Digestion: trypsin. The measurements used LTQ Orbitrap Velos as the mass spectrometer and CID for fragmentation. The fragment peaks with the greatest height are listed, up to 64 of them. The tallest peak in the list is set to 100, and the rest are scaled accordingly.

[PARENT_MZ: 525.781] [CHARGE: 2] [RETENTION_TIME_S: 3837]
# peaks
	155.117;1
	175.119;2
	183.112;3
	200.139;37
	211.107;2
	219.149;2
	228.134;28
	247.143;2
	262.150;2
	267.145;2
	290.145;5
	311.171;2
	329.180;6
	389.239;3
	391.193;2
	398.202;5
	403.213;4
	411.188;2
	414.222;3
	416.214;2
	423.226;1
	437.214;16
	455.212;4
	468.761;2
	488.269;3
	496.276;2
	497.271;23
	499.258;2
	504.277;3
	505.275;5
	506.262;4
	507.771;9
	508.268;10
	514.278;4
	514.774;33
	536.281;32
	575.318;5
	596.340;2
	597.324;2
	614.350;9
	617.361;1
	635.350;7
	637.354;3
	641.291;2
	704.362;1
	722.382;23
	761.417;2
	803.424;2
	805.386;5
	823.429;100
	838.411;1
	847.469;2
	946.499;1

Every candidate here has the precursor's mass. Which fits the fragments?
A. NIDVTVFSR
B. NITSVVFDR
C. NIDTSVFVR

Option: B; peptide: NITSVVFDR. The matched b and y ions number 5 for A, 13 for B and 4 for C.

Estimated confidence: 99%
Fragment assignments: y(1) = 175.119, a(2) = 200.139, b(2)-NH3 = 211.107, internal VF-CO = 219.149, b(2) = 228.134, internal VF = 247.143, y(2) = 290.145, b(3)-H2O = 311.171, b(3) = 329.180, b(4)-H2O = 398.202, y(7)-H2O^2+ = 403.213, b(4) = 416.214, y(3) = 437.214, y(8)^2+ = 468.761, b(5)-H2O = 497.271, y(4) = 536.281, b(6)-H2O = 596.340, b(6)-NH3 = 597.324, b(6) = 614.350, y(5) = 635.350, y(6) = 722.382, b(7) = 761.417, y(7) = 823.429